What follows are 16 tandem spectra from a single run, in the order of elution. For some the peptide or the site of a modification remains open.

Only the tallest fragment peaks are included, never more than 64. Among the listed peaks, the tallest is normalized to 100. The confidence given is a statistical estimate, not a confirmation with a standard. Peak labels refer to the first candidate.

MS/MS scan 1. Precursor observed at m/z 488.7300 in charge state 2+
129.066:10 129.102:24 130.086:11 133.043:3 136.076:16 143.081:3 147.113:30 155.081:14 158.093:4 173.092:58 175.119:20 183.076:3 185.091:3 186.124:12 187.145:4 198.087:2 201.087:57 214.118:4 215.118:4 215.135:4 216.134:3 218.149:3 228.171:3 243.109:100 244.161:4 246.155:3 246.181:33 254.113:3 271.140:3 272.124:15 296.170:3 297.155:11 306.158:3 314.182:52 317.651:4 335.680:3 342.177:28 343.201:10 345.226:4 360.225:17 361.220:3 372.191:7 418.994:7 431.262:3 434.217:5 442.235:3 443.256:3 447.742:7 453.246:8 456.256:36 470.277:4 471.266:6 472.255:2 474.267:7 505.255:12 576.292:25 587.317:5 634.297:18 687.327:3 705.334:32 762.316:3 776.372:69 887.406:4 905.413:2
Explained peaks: 133.043 (Imm-C(cam)); 158.093 (y1-NH3); 173.092 (a2); 175.119 (y1); 183.076 (b2-H2O); 201.087 (b2); 246.155 (y2); 254.113 (b3-H2O); 272.124 (b3); 317.651 (y5++); 345.226 (y3); 456.256 (y4-H2O); 474.267 (y4); 634.297 (y5); 687.327 (y6-H2O); 705.334 (y6); 776.372 (y7); 887.406 (y8-H2O); 905.413 (y8)
Matches:
#1 AEAAC(+57.02)EVAR | 0.99
Modifications: carbamidomethylation on C5
Intensity explained: 40%
Measured neutral mass: 975.445 Da

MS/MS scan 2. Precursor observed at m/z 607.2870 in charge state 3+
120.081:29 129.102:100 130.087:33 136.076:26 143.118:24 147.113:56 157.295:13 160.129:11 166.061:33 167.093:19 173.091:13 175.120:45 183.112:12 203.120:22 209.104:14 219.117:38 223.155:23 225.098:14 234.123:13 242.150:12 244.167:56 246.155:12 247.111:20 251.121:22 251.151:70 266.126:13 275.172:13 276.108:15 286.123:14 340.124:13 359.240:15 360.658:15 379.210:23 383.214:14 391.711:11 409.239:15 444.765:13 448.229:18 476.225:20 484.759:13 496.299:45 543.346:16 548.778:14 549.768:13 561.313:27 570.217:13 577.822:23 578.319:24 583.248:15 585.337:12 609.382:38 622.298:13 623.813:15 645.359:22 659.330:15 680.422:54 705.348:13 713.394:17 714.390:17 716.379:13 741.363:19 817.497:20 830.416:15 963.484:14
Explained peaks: 136.076 (Imm-Y); 175.120 (y1); 246.155 (y2); 340.124 (b3); 359.240 (y3); 409.239 (y7++); 444.765 (y8++); 496.299 (y4); 609.382 (y5); 623.813 (y11++); 659.330 (y12++); 680.422 (y6)
Matches:
#1 SDHYAENDAHALHLAR | 0.99
Modifications: none
Intensity explained: 21%
Measured neutral mass: 1818.839 Da

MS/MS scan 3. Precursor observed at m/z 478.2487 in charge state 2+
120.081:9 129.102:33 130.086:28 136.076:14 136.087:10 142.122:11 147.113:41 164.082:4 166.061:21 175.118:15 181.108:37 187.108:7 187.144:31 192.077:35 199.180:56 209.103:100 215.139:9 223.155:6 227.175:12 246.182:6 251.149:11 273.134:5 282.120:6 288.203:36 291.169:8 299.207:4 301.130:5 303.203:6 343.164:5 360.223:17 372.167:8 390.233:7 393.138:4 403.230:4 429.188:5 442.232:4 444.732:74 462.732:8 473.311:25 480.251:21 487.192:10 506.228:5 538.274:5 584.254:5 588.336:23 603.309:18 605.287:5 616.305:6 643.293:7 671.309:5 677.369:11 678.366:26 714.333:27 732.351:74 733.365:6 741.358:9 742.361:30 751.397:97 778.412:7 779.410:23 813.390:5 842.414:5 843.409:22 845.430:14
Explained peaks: 120.081 (Imm-F); 129.102 (y1-H2O); 130.086 (y1-NH3); 147.113 (y1); 187.108 (y4-NH3++); 187.144 (a2); 215.139 (b2); 291.169 (y3); 390.233 (y4); 741.358 (y7); 778.412 (y8-CH4SO); 842.414 (y8)
Matches:
#1 ITGFM(+15.99)VGSK | 0.70
#2 other | 0.30
Measured neutral mass: 954.483 Da

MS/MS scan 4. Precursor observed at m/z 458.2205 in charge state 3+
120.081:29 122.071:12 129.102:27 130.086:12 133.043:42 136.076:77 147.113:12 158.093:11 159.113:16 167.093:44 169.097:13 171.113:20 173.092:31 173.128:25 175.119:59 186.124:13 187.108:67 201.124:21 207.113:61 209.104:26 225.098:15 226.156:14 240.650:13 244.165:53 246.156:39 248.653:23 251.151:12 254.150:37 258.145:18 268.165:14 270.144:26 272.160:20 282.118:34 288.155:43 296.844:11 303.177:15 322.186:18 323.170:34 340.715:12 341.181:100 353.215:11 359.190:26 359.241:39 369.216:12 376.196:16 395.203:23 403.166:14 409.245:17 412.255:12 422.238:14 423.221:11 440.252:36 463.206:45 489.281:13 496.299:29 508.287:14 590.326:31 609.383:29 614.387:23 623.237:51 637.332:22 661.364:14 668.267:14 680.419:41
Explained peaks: 133.043 (Imm-C(cam)); 158.093 (y1-NH3); 175.119 (y1); 282.118 (b3); 303.177 (y2); 395.203 (b4); 463.206 (y3); 508.287 (b5); 623.237 (y4); 637.332 (b6)
Matches:
#1 GSHLIELC(+57.02)C(+57.02)QR | 0.75
#2 other | 0.25
Measured neutral mass: 1371.640 Da

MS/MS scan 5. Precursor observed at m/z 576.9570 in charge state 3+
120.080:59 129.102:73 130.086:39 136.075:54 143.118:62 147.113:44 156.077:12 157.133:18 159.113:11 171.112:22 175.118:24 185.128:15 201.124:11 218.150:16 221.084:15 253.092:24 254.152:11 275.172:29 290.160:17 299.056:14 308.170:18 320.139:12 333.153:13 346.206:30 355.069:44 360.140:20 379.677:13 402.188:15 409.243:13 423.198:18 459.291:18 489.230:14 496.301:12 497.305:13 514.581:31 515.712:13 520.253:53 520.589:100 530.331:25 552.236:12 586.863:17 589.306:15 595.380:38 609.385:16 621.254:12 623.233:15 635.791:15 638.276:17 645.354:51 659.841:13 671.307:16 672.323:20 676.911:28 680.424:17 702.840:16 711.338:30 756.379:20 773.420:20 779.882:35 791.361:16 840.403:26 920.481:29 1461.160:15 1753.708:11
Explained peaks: 120.080 (Imm-F); 129.102 (y1-H2O); 130.086 (y1-NH3); 143.118 (a2); 147.113 (y1); 157.133 (internal-AL-CO); 171.112 (b2); 185.128 (internal-AL); 201.124 (y2-NH3); 218.150 (y2); 253.092 (internal-HD); 275.172 (y3); 290.160 (b3-H2O); 308.170 (b3); 346.206 (y4); 423.198 (b4); 459.291 (y5); 520.253 (y14+++); 530.331 (y6); 552.236 (b5); 589.306 (y11++); 635.791 (b11++); 645.354 (y7); 702.840 (y13-NH3++); 711.338 (y13++); 756.379 (y8-NH3); 773.420 (y8); 779.882 (y14++); 791.361 (b7-H2O); 920.481 (y9)
Matches:
#1 AVHDEKEFQDALAGAK | 0.75
#2 other | 0.25
Measured neutral mass: 1727.849 Da

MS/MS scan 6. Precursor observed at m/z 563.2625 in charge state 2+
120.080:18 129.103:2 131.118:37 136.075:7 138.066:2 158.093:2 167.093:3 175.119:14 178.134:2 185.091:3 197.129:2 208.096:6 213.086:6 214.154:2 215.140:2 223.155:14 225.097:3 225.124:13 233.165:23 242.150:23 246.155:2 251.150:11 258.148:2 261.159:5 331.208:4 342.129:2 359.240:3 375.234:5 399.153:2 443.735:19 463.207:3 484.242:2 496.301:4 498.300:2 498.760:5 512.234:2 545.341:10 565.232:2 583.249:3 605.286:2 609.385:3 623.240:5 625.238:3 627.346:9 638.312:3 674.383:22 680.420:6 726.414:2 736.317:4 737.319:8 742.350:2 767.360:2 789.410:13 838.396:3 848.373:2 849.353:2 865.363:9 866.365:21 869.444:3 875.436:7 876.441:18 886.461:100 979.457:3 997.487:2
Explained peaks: 120.080 (Imm-F); 158.093 (y1-NH3); 175.119 (y1); 233.165 (a2); 261.159 (b2); 463.207 (y3); 623.240 (y4); 736.317 (y5); 865.363 (y6)
Matches:
#1 FIELC(+57.02)C(+57.02)QR | 0.80
#2 other | 0.20
Measured neutral mass: 1124.510 Da

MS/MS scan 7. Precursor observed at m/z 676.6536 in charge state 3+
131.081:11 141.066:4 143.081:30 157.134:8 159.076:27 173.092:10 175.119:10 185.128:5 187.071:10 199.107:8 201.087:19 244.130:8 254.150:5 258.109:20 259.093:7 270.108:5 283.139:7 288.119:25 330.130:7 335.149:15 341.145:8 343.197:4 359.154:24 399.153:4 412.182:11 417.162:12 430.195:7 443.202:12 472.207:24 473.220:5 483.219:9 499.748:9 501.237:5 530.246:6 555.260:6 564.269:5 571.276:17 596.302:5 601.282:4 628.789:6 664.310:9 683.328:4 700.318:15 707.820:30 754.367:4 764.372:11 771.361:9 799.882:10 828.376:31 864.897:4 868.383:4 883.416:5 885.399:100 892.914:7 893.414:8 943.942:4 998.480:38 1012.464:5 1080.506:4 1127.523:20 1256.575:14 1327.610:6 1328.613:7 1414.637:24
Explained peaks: 131.081 (internal-TG-CO); 141.066 (internal-TG-H2O); 143.081 (b2); 157.134 (internal-AI-CO); 159.076 (internal-TG); 173.092 (internal-AT); 175.119 (y1); 185.128 (internal-AI); 187.071 (internal-GE); 201.087 (internal-EA); 244.130 (b3); 258.109 (internal-GEA); 259.093 (internal-EE); 270.108 (internal-TGE-H2O); 283.139 (b4-H2O); 288.119 (internal-TGE); 330.130 (internal-AEE); 335.149 (y2); 343.197 (internal-AISA); 359.154 (internal-ATGE); 412.182 (b5-H2O); 417.162 (internal-SAEE); 430.195 (b5); 443.202 (y8++); 472.207 (y3); 483.219 (b6-H2O); 499.748 (y9++); 501.237 (b6); 555.260 (y10-H2O++); 564.269 (y10++); 571.276 (y4); 596.302 (b7-H2O); 628.789 (y11++); 664.310 (y12++); 683.328 (b8-H2O); 700.318 (y5); 707.820 (y13++); 754.367 (b9-H2O); 764.372 (y14++); 771.361 (y6); 799.882 (y15++); 828.376 (y7); 868.383 (y8-NH3); 883.416 (b10-H2O); 885.399 (y8); 892.914 (y17++); 893.414 (y17++ iso1); 998.480 (y9); 1012.464 (b11-H2O); 1127.523 (y10); 1256.575 (y11); 1327.610 (y12); 1328.613 (b15); 1414.637 (y13)
Matches:
#1 AATGEAISAEELGGAEVHC(+57.02)R | 0.75
#2 other | 0.25
Measured neutral mass: 2026.939 Da

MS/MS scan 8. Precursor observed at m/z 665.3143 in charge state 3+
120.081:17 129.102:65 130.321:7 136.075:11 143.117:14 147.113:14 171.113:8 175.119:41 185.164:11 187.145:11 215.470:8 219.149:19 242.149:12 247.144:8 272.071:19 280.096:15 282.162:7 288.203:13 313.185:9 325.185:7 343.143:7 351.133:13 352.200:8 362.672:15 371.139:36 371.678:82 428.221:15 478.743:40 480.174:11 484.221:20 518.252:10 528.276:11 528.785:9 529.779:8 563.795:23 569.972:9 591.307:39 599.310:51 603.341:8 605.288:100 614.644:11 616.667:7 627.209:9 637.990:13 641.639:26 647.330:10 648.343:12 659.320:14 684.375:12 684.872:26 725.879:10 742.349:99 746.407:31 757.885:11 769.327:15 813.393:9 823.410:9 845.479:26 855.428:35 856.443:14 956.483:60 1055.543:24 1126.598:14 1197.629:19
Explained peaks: 143.117 (internal-GI-CO); 171.113 (internal-GI); 175.119 (y1); 242.149 (internal-GIA); 280.096 (internal-C(+47.98)K); 313.185 (internal-GIAA); 351.133 (b3); 352.200 (internal-TIH); 362.672 (y6-H2O++); 371.678 (y6++); 428.221 (y7++); 478.743 (y8++); 480.174 (b4); 518.252 (y4); 528.276 (y9++); 563.795 (y10++); 591.307 (y16+++); 599.310 (y11++); 605.288 (y5); 627.209 (b5); 641.639 (y17+++); 659.320 (precursor-H2O+++); 684.375 (y13++); 742.349 (y6); 757.885 (y14++); 813.393 (y15-H2O++); 855.428 (y7); 956.483 (y8); 1055.543 (y9); 1126.598 (y10); 1197.629 (y11)
Matches:
#1 AC(+47.98)KEM(+15.99)GIAAVTIHSEVDR | 0.75
#2 other | 0.25
Measured neutral mass: 1992.921 Da

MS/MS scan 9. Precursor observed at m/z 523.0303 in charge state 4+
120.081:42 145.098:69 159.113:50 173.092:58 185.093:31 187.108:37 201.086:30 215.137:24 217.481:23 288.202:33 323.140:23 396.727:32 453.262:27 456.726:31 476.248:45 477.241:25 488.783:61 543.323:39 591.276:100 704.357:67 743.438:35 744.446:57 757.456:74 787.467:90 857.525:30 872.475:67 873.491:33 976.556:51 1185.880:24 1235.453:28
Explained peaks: 323.140 (b2); 396.727 (b6++); 453.262 (b7++); 456.726 (y8-NH3++); 476.248 (y4); 488.783 (b8++); 591.276 (y5); 704.357 (y6); 976.556 (b8)
Matches:
#1 H(+57.02)QKLVEIAPSPQLDEATR | 0.25
#2 (+57.02)-HQKLVEIAPSPQLDEATR | 0.05
#3 other | 0.70
The fragments leave the site open.
Measured neutral mass: 2088.092 Da

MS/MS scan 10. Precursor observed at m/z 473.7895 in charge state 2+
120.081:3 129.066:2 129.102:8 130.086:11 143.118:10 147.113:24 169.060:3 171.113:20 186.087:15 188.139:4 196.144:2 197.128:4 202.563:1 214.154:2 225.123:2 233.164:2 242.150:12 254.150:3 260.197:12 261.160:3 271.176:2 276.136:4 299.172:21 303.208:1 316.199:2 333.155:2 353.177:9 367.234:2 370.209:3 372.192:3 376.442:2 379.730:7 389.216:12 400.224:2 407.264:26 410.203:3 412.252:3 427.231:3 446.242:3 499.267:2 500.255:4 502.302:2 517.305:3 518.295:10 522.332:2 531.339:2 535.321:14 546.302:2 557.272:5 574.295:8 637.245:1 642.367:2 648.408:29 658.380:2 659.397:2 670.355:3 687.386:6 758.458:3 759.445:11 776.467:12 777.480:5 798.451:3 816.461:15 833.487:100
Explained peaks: 120.081 (Imm-F); 129.102 (y1-H2O); 130.086 (y1-NH3); 143.118 (a2); 147.113 (y1); 171.113 (b2); 186.087 (internal-GQ); 214.154 (internal-QL-CO); 233.164 (internal-FL-CO); 242.150 (internal-QL); 260.197 (y2); 261.160 (internal-FL); 271.176 (a3); 276.136 (internal-QF); 299.172 (b3); 370.209 (internal-QLQ); 389.216 (internal-LQF); 407.264 (y3); 412.252 (b4); 427.231 (internal-GQLQ); 502.302 (internal-LQFL); 518.295 (y4-NH3); 535.321 (y4); 648.408 (y5); 670.355 (b6-NH3); 687.386 (b6); 759.445 (y6-NH3); 776.467 (y6); 816.461 (y7-NH3); 833.487 (y7)
Matches:
#1 IGQLQFLK | 0.99
Modifications: none
Intensity explained: 80%
Measured neutral mass: 945.564 Da

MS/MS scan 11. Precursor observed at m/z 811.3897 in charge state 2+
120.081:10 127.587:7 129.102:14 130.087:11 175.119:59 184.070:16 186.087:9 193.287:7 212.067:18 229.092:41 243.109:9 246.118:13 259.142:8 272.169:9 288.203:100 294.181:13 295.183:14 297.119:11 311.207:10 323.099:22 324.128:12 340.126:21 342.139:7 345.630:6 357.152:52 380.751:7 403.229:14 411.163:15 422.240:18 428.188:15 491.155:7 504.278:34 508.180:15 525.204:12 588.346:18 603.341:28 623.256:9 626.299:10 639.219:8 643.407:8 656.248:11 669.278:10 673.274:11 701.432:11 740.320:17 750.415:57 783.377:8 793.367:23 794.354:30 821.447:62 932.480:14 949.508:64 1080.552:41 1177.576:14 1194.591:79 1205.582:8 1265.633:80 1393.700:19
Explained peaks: 120.081 (Imm-F); 175.119 (y1); 186.087 (internal-AN); 212.067 (b2-NH3); 229.092 (b2); 243.109 (internal-NQ); 288.203 (y2); 340.126 (b3-NH3); 357.152 (b3); 403.229 (y3); 411.163 (b4-NH3); 428.188 (b4); 504.278 (y4); 525.204 (b5-NH3); 603.341 (y5); 656.248 (b6-NH3); 673.274 (b6); 750.415 (y6); 821.447 (y7); 932.480 (y8-NH3); 949.508 (y8); 1080.552 (y9); 1177.576 (y10-NH3); 1194.591 (y10); 1265.633 (y11); 1393.700 (y12)
Matches:
#1 NNQANMQAFVTDLR | 0.75
#2 other | 0.25
Measured neutral mass: 1620.765 Da

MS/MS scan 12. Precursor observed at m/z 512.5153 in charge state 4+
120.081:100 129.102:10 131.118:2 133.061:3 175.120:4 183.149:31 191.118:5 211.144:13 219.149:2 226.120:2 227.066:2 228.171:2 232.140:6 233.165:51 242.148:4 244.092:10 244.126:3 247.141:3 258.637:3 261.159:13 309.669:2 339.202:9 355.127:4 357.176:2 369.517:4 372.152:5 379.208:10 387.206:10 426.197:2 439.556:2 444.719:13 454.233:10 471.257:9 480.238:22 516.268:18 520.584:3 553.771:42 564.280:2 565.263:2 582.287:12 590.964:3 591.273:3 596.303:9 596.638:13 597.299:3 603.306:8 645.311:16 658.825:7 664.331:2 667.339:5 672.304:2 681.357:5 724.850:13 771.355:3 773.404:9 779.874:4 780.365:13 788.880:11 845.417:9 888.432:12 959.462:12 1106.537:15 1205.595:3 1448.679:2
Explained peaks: 120.081 (Imm-F); 175.120 (y1); 183.149 (internal-LP-CO); 211.144 (internal-LP); 219.149 (internal-VF-CO); 232.140 (y2); 233.165 (a2); 242.148 (internal-LQ); 244.092 (internal-QD); 247.141 (internal-VF); 258.637 (y4++); 261.159 (b2); 339.202 (internal-PLQ); 357.176 (internal-LQD); 369.517 (y9+++); 372.152 (internal-QDQ); 379.208 (y3); 387.206 (y6++); 444.719 (y7++); 454.233 (internal-PLQD); 480.238 (y8++); 516.268 (y4); 553.771 (y9++); 582.287 (internal-PLQDQ); 596.303 (y15+++); 596.638 (y15+++ iso1); 603.306 (y10++); 645.311 (y5); 658.825 (y11-NH3++); 667.339 (y11++); 681.357 (internal-PLQDQV); 724.850 (y12++); 773.404 (y6); 779.874 (y13-H2O++); 780.365 (y13-NH3++); 788.880 (y13++); 845.417 (y14++); 888.432 (y7); 959.462 (y8); 1106.537 (y9); 1205.595 (y10); 1448.679 (y12)
Matches:
#1 FLPLQDQVFADKEHFGR | 0.99
Modifications: none
Intensity explained: 89%
Measured neutral mass: 2046.032 Da

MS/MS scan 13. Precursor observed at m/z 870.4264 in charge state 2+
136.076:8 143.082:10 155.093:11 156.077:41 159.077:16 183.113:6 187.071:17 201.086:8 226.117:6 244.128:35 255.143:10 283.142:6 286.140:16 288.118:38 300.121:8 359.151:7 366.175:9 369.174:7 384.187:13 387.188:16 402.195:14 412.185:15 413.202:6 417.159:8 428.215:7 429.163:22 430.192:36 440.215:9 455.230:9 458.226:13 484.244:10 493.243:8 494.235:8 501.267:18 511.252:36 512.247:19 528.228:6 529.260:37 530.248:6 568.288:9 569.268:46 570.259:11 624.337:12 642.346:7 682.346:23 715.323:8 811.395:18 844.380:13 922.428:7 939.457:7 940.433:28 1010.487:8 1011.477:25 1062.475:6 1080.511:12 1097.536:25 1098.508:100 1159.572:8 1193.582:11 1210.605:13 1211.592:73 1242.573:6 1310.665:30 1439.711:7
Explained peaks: 143.082 (b2); 156.077 (y1); 159.077 (internal-TG); 187.071 (internal-GE); 201.086 (internal-AE); 226.117 (b3-H2O); 244.128 (b3); 255.143 (y2); 283.142 (b4-H2O); 286.140 (internal-GEV); 288.118 (internal-TGE); 366.175 (y3-H2O); 384.187 (y3); 387.188 (internal-TGEV); 402.195 (a5); 412.185 (b5-H2O); 417.159 (internal-SAEE); 430.192 (b5); 455.230 (y4); 494.235 (y5-H2O); 501.267 (a6); 511.252 (b6-H2O); 512.247 (y5); 529.260 (b6); 569.268 (y6); 624.337 (b7-H2O); 642.346 (b7); 682.346 (y7); 811.395 (y8); 922.428 (y9-H2O); 940.433 (y9); 1011.477 (y10); 1080.511 (y11-H2O); 1098.508 (y11); 1193.582 (y12-H2O); 1210.605 (b13-H2O); 1211.592 (y12); 1310.665 (y13); 1439.711 (y14)
Matches:
#1 AATGEVISAEELGGAEVH | 0.99
Modifications: none
Intensity explained: 78%
Measured neutral mass: 1738.838 Da

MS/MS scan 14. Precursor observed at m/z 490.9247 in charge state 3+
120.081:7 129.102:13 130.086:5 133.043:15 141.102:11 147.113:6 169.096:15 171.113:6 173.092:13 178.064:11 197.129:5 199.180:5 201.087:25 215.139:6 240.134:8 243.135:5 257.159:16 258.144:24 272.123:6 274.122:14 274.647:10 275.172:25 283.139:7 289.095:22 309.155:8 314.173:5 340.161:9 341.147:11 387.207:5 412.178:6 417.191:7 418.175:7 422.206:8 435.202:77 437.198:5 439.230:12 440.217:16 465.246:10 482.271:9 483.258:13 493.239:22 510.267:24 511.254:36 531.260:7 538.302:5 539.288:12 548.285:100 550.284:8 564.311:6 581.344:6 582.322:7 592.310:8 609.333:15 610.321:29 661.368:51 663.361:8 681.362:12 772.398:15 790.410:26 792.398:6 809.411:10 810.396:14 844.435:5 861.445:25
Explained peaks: 129.102 (y1-H2O); 130.086 (y1-NH3); 133.043 (Imm-C(cam)); 141.102 (a2); 147.113 (y1); 169.096 (b2); 171.113 (internal-VA); 173.092 (internal-AE-CO); 201.087 (internal-AE); 215.139 (internal-EI-CO); 240.134 (b3); 243.135 (internal-EI); 257.159 (y2-H2O); 258.144 (y2-NH3); 272.123 (internal-N(+0.98)GV); 274.122 (internal-LC(+57.02)); 274.647 (y4++); 275.172 (y2); 289.095 (internal-C(+57.02)Q); 314.173 (internal-AEI); 341.147 (internal-PAN(+0.98)G); 387.207 (internal-ILC(+57.02)); 412.178 (b5); 417.191 (y3-H2O); 418.175 (y3-NH3); 435.202 (y3); 483.258 (a6); 493.239 (b6-H2O); 511.254 (b6); 531.260 (y4-NH3); 548.285 (y4); 550.284 (y10-NH3++); 582.322 (a7); 592.310 (b7-H2O); 610.321 (b7); 661.368 (y5); 681.362 (b8); 772.398 (y6-H2O); 790.410 (y6); 792.398 (b9-H2O); 810.396 (b9); 844.435 (y7-NH3); 861.445 (y7)
Matches:
#1 APAN(+0.98)GVVAEILC(+57.02)QK | 0.95
Modifications: deamidation on N4 and carbamidomethylation on C12
Intensity explained: 79%
Measured neutral mass: 1469.752 Da

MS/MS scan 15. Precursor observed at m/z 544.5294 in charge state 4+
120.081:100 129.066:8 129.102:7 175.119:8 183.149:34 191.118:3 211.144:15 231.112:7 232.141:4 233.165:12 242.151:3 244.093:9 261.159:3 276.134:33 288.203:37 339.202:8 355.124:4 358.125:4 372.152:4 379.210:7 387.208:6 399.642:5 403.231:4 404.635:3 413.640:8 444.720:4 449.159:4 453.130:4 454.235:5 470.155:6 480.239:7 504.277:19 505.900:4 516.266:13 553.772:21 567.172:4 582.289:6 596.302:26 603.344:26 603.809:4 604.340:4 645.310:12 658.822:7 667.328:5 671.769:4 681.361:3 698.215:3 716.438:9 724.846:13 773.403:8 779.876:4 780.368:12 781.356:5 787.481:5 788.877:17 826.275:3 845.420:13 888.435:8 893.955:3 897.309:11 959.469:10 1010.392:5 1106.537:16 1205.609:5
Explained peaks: 120.081 (Imm-F); 129.066 (b2); 175.119 (y1); 183.149 (internal-LP-CO); 211.144 (internal-LP); 232.141 (y2); 233.165 (internal-FL-CO); 242.151 (internal-LQ); 244.093 (internal-QD); 261.159 (internal-FL); 276.134 (b3); 339.202 (internal-PLQ); 372.152 (internal-QDQ); 379.210 (y3); 387.208 (y6++); 444.720 (y7++); 480.239 (y8++); 516.266 (y4); 553.772 (y9++); 582.289 (internal-PLQDQ); 596.302 (y15+++); 645.310 (y5); 658.822 (y11-NH3++); 667.328 (y11++); 681.361 (internal-PLQDQV); 724.846 (y12++); 773.403 (y6); 779.876 (y13-H2O++); 780.368 (y13-NH3++); 788.877 (y13++); 845.420 (y14++); 888.435 (y7); 893.955 (y15++); 959.469 (y8); 1106.537 (y9); 1205.609 (y10)
Matches:
#1 GAFLPLQDQVFADKEHFGR | 0.99
Modifications: none
Intensity explained: 69%
Measured neutral mass: 2174.088 Da

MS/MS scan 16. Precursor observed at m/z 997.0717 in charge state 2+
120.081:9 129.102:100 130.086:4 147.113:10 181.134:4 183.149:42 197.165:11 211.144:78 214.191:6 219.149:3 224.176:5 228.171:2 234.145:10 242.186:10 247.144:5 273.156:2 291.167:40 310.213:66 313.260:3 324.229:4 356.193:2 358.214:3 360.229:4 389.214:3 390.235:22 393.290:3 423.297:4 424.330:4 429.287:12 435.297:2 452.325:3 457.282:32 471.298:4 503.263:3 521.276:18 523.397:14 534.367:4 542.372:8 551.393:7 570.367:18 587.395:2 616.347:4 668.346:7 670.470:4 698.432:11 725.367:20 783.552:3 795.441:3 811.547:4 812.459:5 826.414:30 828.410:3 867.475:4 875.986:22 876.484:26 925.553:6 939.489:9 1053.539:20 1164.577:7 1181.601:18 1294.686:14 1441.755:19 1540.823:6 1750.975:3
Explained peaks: 120.081 (Imm-F); 129.102 (y1-H2O); 130.086 (y1-NH3); 147.113 (y1); 183.149 (internal-IP-CO); 211.144 (internal-IP); 214.191 (a2); 219.149 (internal-VF-CO); 224.176 (b2-H2O); 234.145 (y2); 242.186 (b2); 247.144 (internal-VF); 273.156 (y3-H2O); 291.167 (y3); 310.213 (internal-PLV); 324.229 (internal-IPL); 356.193 (internal-LQN); 360.229 (internal-LVF); 390.235 (y4); 423.297 (internal-IPLV); 424.330 (a4); 435.297 (b4-NH3); 452.325 (b4); 457.282 (internal-PLVF); 503.263 (y5-H2O); 521.276 (y5); 523.397 (a5); 534.367 (b5-NH3); 551.393 (b5); 570.367 (internal-PLVFL); 668.346 (y6); 725.367 (y7); 783.552 (a7); 811.547 (b7); 826.414 (y8); 867.475 (y16-NH3++); 875.986 (y16++); 876.484 (y16++ iso1); 1053.539 (y10); 1164.577 (y11-NH3); 1181.601 (y11); 1294.686 (y12); 1441.755 (y13); 1540.823 (y14)
Matches:
#1 KIPLVFLQNITGFMVGSK as its M+1 isotope | 0.99
Modifications: none
Intensity explained: 88%
Measured neutral mass: 1992.129 Da (M+1 peak)

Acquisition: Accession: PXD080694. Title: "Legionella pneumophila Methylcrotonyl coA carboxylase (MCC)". The study covers Legionella pneumophila subsp. pneumophila and Legionella pneumophila subsp. pneumophila str. Philadelphia 1. Endogenous methylcrotonyl-CoA carboxylase from Legionella pneumophila was purified by affinity chromatography and resolved by SDS-PAGE. Excised gel bands were analysed by mass spectrometry to confirm the protein components identified in the cryo-EM structure. StrepXT affinity purification, SDS-PAGE, gel band excision, digestion, LC-MS/MS on Orbitrap Exploris 240. Recorded for this sample: strain: Philadelphia 1 (ATCC 33152); extract: StrepXT affinity purification, SDS-PAGE gel band. The proteins had been digested by trypsin. Spectra from Orbitrap Exploris 240.